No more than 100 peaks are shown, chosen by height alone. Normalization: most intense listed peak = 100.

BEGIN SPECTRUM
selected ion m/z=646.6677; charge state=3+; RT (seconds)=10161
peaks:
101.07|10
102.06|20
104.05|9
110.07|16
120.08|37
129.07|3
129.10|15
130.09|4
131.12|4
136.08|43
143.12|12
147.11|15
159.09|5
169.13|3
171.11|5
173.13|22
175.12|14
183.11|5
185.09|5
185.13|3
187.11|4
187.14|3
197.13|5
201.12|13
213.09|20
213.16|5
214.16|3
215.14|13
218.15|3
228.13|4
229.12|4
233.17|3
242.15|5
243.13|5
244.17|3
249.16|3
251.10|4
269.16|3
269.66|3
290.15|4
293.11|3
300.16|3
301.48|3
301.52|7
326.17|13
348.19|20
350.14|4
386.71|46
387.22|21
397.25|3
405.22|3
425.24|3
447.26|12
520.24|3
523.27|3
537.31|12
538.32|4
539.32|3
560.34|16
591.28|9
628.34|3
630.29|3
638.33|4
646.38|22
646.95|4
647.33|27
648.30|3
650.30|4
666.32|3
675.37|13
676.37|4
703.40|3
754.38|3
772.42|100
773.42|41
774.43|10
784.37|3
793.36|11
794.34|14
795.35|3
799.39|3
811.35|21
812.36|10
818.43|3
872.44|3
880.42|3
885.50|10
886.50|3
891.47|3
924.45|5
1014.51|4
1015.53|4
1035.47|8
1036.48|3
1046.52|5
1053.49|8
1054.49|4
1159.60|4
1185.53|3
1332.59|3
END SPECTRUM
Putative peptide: QLYEGYGIEIPDIVNSK (95%)
PTMs: none; Elemental formula: C88H136N20O29; Calculated monoisotopic mass: 1936.9782 Da; Explained intensity: 66%; Cleavages seen: 12 of 16; Source protein: Translation machinery-associated protein 16 (TMA16, E1BVH6); Location: 122-138; Precursor neutral mass: 1936.981 Da; Residues whose order the peaks leave open: Q1-L2, E4-G5, Y6-G7, N15-S16
Peak annotations: y7 at 772.42; y7(2+) at 386.71; Imm-Y at 136.08; y7 isotope at 773.42; y7(2+) isotope at 387.22; b7 at 811.35; Imm-E at 102.06; y3 at 348.19; PD internal at 213.09; y5 at 560.34; y1 at 147.11; y1-H2O at 129.10; b7-NH3 at 794.34; y6 at 675.37; IE-CO internal at 215.14; IPD internal at 326.17; DI-CO internal at 201.12; GI-CO internal at 143.12; y4 at 447.26; b7-H2O at 793.36; y7 2nd isotope at 774.43; y8 at 885.50; b7 isotope at 812.36; a1 at 101.07; b5 at 591.28; b9 at 1053.49; b9-H2O at 1035.47; b2 at 242.15; IV internal at 213.16; b8 at 924.45; GI internal at 171.11; IE internal at 243.13; PD-CO internal at 185.09; b9 isotope at 1054.49; y1-NH3 at 130.09; YEG internal at 350.14; y6 isotope at 676.37; DI internal at 229.12; a2 at 214.16; y8 isotope at 886.50; PDIV internal at 425.24; b7-NH3 isotope at 795.35; YE internal at 293.11; b3 at 405.22; b9-H2O isotope at 1036.48; GIE internal at 300.16

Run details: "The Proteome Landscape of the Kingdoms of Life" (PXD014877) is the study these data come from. Sample conditions: organism: Gallus gallus; fraction: high-pH fraction 7. Digest: trypsin. These are HCD spectra acquired on Q Exactive.